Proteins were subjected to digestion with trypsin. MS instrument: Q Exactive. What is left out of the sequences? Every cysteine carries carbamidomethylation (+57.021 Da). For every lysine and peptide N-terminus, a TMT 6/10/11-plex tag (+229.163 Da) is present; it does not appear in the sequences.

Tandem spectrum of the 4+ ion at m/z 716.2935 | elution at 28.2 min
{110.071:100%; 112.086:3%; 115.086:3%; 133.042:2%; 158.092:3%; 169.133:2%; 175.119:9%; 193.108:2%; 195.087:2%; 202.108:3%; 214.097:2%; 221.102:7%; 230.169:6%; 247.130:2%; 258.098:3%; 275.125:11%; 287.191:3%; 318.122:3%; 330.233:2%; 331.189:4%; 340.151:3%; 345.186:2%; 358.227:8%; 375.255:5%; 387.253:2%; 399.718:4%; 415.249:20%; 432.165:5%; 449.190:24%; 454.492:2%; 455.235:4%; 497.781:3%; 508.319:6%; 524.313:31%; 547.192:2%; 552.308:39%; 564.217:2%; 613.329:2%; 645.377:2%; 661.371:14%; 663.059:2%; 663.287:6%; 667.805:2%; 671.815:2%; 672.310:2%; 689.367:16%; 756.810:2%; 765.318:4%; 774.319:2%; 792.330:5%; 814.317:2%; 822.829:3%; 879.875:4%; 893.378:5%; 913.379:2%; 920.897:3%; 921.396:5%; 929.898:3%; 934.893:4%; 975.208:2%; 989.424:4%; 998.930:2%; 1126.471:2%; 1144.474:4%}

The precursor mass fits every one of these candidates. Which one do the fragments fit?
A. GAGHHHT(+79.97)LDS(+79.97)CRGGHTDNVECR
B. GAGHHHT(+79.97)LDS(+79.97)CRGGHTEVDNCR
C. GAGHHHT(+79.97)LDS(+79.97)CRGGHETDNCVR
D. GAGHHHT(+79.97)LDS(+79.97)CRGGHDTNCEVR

GAGHHHT(+79.97)LDS(+79.97)CRGGHTEVDNCR, choice B. Looking at matched b and y ions, we get 11 for A, 14 for B, 11 for C and 10 for D.

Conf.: very strong, 98%
Fragment annotation: 110.071 [H immonium], 552.308 [b4], 524.313 [a4], 449.190 [y3], 415.249 [b3], 689.367 [b5], 661.371 [a5], 275.125 [int HH], 175.119 [y1], 358.227 [b2], 663.287 [y5], 230.169 [cleaved tag], 893.378 [y7], 792.330 [y6], 432.165 [y3-NH3], 765.318 [y13-H3PO4^2], 1144.474 [y10], 989.424 [b7-H2O], 455.235 [b7-H3PO4^2], 822.829 [y14-H3PO4^2], 318.122 [y2-NH3], 287.191 [b1], 112.086 [R-NH3 immonium], 158.092 [y1-NH3], 1126.471 [y10-H2O], 330.233 [a2], 547.192 [y4-NH3], 345.186 [b5^2], 387.253 [a3], 564.217 [y4], 774.319 [y6-H2O], 195.087 [int GH], 814.317 [y13^2], 133.042 [C(cam) immonium], 247.130 [int HH-CO]